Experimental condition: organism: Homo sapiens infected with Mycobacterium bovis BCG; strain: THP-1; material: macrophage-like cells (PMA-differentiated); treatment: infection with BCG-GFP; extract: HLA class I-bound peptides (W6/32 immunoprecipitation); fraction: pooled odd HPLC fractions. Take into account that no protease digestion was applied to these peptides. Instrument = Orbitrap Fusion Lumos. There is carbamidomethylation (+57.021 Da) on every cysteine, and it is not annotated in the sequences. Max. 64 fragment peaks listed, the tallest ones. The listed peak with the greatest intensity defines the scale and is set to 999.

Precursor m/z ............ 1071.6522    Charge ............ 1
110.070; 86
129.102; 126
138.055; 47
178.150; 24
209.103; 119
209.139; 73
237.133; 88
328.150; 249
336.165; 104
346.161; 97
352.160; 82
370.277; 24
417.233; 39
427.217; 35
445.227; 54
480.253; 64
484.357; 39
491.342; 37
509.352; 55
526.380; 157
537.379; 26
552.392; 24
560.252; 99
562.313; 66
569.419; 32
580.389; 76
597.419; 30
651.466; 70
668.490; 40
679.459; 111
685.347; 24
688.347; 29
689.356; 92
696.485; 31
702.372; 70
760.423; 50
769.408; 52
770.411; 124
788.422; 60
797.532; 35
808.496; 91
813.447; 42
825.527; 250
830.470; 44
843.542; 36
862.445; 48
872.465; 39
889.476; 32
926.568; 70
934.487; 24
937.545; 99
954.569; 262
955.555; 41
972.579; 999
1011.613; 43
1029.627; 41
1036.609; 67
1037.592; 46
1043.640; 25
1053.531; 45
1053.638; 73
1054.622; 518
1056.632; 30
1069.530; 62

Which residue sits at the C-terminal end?
Valine, written V.

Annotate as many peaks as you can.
{"y(6)": 702.37, "y(7) +K": 830.47, "b(3) +KLK": 370.28, "b(4) +R": 526.38, "b(5) +A": 597.42, "b(6) +V": 696.49, "b(7) +E": 825.53, "b(8) +E": 954.57, "y(6)-NH3": 685.35, "y(7)-NH3": 813.45, "b(4)-NH3": 509.35, "b(5)-NH3": 580.39, "b(6)-NH3": 679.46, "b(7)-NH3": 808.50, "b(8)-NH3": 937.55, "a(5)": 569.42, "a(6)": 668.49, "a(7)": 797.53, "a(8)": 926.57, "precursor-H2O": 1053.64, "precursor-NH3": 1054.62}

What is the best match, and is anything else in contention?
{"KLKRAVEEV": 0.99}

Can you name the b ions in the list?
b3, b4, b5, b6, b7 and b8.

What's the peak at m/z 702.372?
What appears at m/z 702.372 is y(6), namely the last 6 residues (RAVEEV), charge 1+.